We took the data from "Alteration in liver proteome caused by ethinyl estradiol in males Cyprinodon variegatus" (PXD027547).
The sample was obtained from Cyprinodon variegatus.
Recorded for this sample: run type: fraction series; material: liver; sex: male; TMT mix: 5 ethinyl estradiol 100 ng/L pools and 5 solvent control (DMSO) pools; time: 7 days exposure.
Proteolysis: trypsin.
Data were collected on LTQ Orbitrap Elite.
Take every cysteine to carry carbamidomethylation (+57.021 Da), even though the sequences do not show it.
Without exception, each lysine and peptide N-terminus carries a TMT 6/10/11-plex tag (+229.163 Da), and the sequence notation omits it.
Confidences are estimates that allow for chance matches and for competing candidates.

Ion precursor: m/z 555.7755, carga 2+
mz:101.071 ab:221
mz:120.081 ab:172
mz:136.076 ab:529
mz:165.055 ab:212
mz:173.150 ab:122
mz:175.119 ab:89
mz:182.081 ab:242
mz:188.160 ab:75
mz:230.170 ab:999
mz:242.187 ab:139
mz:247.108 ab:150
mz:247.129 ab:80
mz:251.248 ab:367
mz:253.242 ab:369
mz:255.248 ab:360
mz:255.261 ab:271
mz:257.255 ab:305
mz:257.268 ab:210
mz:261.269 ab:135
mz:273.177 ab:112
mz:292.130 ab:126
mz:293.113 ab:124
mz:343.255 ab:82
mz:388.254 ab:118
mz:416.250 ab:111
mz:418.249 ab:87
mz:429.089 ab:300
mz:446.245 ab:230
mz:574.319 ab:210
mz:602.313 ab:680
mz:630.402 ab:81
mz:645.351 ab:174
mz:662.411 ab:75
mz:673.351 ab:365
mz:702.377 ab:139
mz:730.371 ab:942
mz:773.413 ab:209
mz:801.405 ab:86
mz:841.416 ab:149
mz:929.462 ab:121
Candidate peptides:
#1 WGEAGAQY, confident
Monoisotopic mass: 1109.5345 Da | Mass error: +1.8 ppm | Bonds covered: 6 of 7 | Protein: Glyceraldehyde-3-phosphate dehydrogenase (A0A3Q2G876) | Peptide ends: one end was not made by the enzyme
Marked peaks: 182.081: y1, 416.250: b1, 602.313: b3, 673.351: b4, 730.371: b5, 801.405: b6, 929.462: b7, 292.130: y2-H2O, 293.113: y2-NH3, 388.254: a1, 574.319: a3, 645.351: a4, 702.377: a5, 773.413: a6, 101.071: imm Q, 136.076: imm Y, 230.170: cleaved tag